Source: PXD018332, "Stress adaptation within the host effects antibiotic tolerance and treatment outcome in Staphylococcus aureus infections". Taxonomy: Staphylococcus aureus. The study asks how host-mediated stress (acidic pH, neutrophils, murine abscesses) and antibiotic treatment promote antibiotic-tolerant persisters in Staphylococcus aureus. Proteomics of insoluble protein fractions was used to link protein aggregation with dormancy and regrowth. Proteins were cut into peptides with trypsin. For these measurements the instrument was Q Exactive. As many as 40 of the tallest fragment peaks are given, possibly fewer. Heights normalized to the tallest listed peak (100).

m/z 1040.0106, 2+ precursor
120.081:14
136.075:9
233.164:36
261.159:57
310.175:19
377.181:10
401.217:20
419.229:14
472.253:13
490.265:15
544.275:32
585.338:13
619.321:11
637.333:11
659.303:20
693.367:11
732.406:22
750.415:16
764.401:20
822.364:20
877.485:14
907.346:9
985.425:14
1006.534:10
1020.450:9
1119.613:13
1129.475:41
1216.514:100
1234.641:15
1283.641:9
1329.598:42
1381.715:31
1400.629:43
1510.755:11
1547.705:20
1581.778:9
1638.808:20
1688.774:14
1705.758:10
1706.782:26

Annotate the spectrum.
  310.175 y2
  544.275 y4
  659.303 y5
  822.364 y6
  985.425 y7
  1129.475 y9
  1216.514 y10
  1329.598 y11
  1400.629 y12
  1547.705 y13
  1705.758 y15
  261.159 b2
  750.415 b7
  732.406 b7-H2O
  233.164 a2
  377.181 int GTFA
  419.229 int FLGT
  120.081 immonium F
  136.075 immonium Y

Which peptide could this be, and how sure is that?
1. IFLGTFALSSGYYDAYYK, high, 99%

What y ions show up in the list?
y2, y4, y5, y6, y7, y9, y10, y11, y12, y13 and y15.

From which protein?
Glutamyl-tRNA(Gln) amidotransferase subunit A (gatA, Q9RF07), residues 359 to 376.